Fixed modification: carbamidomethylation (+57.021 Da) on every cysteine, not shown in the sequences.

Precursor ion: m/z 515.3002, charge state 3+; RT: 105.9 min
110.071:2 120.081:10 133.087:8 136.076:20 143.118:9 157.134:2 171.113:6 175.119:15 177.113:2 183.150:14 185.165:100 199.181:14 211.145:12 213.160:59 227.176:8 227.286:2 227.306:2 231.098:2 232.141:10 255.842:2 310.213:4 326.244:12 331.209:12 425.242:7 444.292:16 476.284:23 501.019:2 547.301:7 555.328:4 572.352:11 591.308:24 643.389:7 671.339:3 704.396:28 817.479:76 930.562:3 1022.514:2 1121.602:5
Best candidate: IVPIVDYTAQLVGR - 99%
PTMs: none
Molecular formula: C71H118N18O20
Error: +1.2 ppm
Matched intensity: 54%
Bond coverage: 9 of 13
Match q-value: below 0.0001
Source protein: Heat-inducible transcription repressor HrcA (hrcA, A1AXY2)
Residues: 331-344
Species: Paracoccus denitrificans
Measured neutral mass: 1542.879 Da
Ions assigned: 136.076 Imm-Y, 175.119 y1, 183.150 internal PI-CO, 185.165 a2, 211.145 internal PI, 213.160 b2, 232.141 y2, 310.213 b3, 331.209 y3, 425.242 internal PIVD, 444.292 y4, 555.328 y5-NH3, 572.352 y5, 643.389 y6, 1121.602 y10

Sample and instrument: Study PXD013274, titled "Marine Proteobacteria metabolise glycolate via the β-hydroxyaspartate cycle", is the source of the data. This sample is of Paracoccus denitrificans PD1222 origin. Recorded for this sample: strain: PD1222; material: cells; time: mid-exponential phase; extract: SDS lysate, tryptic peptides (SP3). enzyme=trypsin. These spectra were measured on Q Exactive.